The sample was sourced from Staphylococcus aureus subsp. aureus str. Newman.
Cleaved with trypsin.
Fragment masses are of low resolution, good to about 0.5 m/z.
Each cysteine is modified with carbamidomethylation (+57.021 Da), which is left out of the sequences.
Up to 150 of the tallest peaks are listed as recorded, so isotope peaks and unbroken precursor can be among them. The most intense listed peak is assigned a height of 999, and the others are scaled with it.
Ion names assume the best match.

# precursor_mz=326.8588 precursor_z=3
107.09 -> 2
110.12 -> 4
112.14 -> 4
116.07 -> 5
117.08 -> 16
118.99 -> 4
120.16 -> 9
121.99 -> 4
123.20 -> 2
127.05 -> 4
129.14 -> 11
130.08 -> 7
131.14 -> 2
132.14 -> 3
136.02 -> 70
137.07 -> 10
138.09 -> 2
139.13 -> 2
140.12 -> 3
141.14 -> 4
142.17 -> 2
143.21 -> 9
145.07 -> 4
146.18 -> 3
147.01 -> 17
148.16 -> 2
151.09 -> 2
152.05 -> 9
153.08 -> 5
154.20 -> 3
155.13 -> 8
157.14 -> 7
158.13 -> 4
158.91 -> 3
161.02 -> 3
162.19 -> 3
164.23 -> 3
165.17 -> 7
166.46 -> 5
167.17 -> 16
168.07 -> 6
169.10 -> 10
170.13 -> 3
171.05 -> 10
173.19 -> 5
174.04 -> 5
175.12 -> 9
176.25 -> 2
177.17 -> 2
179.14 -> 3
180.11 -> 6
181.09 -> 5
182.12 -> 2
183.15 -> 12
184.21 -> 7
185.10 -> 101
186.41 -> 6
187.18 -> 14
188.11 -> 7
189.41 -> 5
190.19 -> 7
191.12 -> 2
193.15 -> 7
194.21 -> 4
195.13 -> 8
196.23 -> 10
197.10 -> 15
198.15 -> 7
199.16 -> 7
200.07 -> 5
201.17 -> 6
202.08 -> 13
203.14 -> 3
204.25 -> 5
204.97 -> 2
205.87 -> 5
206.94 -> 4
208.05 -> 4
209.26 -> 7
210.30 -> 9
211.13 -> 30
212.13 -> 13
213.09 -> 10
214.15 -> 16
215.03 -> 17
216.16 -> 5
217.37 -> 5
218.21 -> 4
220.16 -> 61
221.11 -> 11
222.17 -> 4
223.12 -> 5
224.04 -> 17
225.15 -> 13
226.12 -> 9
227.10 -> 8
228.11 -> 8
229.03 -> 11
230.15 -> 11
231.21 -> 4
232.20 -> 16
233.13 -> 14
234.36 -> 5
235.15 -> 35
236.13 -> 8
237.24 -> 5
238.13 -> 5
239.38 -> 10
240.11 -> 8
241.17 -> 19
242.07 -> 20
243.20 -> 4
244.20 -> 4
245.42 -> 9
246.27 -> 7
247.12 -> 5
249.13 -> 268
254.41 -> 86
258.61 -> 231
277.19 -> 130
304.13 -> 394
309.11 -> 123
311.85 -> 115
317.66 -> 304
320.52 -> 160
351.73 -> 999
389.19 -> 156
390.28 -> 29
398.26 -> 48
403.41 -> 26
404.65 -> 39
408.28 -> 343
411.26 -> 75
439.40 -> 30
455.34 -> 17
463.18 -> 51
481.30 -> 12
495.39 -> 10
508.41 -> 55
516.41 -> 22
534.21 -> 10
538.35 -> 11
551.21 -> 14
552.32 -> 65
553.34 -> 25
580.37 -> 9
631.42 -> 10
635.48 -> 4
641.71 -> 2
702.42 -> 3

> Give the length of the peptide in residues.
8 residues long.

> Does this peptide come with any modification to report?
No modifications to list.

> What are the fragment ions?
235.15 -> y6+++; 249.13 -> a2; 258.61 -> y4++; 277.19 -> b2; 351.73 -> y6++; 403.41 -> y3; 408.28 -> y7++; 463.18 -> b4; 516.41 -> y4

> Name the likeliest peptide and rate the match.
YIADIQKK (high)

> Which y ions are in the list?
y3, y4, y6 and y7.

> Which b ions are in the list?
b2 and b4.

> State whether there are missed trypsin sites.
Missed after K7; count 1.